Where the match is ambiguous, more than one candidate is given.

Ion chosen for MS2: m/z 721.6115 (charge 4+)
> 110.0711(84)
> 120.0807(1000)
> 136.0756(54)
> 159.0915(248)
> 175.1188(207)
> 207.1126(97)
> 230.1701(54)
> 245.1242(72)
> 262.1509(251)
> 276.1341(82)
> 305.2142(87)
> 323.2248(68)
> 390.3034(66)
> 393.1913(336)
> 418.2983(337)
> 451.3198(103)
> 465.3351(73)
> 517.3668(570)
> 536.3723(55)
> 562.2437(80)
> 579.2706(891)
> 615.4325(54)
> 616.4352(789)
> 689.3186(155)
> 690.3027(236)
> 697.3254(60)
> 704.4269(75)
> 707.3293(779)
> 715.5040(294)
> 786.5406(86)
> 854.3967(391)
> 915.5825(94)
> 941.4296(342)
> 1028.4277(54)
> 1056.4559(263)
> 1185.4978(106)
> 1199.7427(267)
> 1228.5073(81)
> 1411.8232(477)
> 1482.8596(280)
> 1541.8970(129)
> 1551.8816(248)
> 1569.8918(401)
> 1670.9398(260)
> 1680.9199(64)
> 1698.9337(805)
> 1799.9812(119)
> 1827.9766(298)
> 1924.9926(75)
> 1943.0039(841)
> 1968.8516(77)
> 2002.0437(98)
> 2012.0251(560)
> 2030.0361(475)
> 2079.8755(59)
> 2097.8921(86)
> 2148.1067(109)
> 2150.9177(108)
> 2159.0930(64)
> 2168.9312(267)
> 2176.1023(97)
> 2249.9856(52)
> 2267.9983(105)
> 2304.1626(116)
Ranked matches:
1) [TMTpro]-IVVVAEQRPDASEEDSFQWMSR (prob. 99%)
Modifications: a TMTpro tag on the N-terminus
Elemental formula: C119[13C]7H196N32[15N]2O41S
Bond coverage: 19 of 21
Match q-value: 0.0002
Observed mass: 2882.417 Da
Residues the ladder does not order: Q7-R8, P9-D10
Labelled peaks:
mz,ion
120.0807,Imm-F
159.0915,Imm-W
175.1188,y1
245.1242,y2-NH3
262.1509,y2
276.1341,internal-FQ
305.2142,intact tag
390.3034,a1
393.1913,y3
418.2983,b1
517.3668,b2
562.2437,y4-NH3
579.2706,y4
616.4352,b3
689.3186,y5-H2O
690.3027,y5-NH3
707.3293,y5
715.5040,b4
786.5406,b5
854.3967,y6
915.5825,b6
941.4296,y7
1056.4559,y8
1185.4978,y9
1199.7427,b8
1411.8232,b10
1482.8596,b11
1541.8970,a12
1551.8816,b12-H2O
1569.8918,b12
1670.9398,a13
1680.9199,b13-H2O
1698.9337,b13
1799.9812,a14
1827.9766,b14
1924.9926,b15-H2O
1943.0039,b15
1968.8516,y16
2002.0437,a16
2012.0251,b16-H2O
2030.0361,b16
2079.8755,y17-H2O
2097.8921,y17
2150.9177,y18-H2O
2159.0930,b17-H2O
2168.9312,y18
2249.9856,y19-H2O
2267.9983,y19

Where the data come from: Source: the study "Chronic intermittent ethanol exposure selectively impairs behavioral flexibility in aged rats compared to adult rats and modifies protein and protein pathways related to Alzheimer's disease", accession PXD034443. The sample material stems from Rattus norvegicus. Conditions of this sample: material: hippocampus; time: aged (70 weeks old at start); tmt mix: ethanol gavage and water gavage rats; fraction: 22. The digestion used trypsin. Note that the instrument was Q Exactive HF.